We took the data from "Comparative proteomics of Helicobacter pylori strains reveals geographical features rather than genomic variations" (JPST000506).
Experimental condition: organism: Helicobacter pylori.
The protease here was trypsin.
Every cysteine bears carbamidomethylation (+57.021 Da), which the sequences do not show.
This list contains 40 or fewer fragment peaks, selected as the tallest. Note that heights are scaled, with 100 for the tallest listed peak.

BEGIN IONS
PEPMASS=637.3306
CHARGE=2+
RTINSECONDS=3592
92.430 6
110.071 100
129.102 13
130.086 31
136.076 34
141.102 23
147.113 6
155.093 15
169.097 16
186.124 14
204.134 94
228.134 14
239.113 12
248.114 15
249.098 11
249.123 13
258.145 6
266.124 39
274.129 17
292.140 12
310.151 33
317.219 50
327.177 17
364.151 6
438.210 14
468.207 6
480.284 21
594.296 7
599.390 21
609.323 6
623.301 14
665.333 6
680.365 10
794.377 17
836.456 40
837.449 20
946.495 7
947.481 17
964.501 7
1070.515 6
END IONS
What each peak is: no ion series assigned
Candidates, best first: none found